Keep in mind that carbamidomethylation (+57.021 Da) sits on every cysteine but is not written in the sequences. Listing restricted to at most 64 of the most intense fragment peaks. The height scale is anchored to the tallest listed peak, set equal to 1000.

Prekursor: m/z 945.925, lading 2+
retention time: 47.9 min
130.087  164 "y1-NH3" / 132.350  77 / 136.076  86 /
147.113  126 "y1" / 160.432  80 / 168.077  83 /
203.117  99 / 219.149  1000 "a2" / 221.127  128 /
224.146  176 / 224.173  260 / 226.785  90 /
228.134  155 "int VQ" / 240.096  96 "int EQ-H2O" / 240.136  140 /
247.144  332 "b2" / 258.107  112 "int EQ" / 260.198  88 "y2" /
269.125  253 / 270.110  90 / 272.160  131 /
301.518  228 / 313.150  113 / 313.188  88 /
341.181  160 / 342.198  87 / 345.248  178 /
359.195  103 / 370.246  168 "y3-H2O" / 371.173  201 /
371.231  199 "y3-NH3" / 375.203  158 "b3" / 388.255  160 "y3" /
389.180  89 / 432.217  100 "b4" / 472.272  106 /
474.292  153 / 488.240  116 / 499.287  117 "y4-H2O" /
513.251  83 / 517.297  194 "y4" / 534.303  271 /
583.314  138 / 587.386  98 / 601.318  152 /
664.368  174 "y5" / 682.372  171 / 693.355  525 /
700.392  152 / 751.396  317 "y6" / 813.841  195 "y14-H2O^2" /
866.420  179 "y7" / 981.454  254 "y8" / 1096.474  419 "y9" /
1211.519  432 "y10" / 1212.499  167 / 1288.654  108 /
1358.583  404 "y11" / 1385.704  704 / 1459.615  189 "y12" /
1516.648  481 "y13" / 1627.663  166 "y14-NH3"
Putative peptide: FVQGTFDDDDSFEQLK, firm
Chemical formula: C84H119N19O31; Explained intensity: 52%; Bonds covered: 14 of 15

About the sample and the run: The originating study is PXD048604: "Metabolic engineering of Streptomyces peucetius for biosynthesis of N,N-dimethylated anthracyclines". The sample was taken from Streptomyces peucetius subsp. caesius. The proteins underwent trypsin digestion. Spectra were recorded on Q Exactive HF using HCD fragmentation.